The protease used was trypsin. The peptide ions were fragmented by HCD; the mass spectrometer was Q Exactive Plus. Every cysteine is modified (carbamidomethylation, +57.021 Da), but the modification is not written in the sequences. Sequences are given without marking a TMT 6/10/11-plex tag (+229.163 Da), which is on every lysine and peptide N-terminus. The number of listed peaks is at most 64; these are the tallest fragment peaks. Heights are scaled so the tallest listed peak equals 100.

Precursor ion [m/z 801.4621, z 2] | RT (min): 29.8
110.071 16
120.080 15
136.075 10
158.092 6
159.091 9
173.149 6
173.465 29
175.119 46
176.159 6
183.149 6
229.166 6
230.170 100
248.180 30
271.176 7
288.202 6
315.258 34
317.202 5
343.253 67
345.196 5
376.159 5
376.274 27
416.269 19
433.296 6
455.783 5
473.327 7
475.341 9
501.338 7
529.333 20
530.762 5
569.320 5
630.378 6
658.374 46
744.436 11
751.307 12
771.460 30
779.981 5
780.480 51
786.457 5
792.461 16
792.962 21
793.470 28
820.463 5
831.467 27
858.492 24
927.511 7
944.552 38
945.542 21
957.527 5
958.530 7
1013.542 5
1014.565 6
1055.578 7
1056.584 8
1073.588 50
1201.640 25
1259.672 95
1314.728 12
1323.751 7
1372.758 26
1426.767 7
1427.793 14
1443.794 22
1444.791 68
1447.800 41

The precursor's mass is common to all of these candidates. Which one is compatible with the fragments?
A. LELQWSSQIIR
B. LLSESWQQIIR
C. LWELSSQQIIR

C
Match counts for b and y ions: 8 for A, 9 for B and 14 for C.

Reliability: very strong, 99%
Peak assignments:
158.092 y1-NH3
159.091 imm. W
175.119 y1
230.170 tag ion
271.176 y2-NH3
288.202 y2
315.258 a1
343.253 b1
501.338 a2
529.333 b2
630.378 a3
658.374 b3
744.436 y6
771.460 b4
792.461 parent-H2O++
792.962 parent-H2O++ iso1
793.470 parent-H2O++ iso2
831.467 y7
858.492 b5
927.511 b6-H2O
944.552 y8
1055.578 b7-H2O
1056.584 b7-H2O iso1
1073.588 b7
1201.640 b8
1259.672 y10
1314.728 b9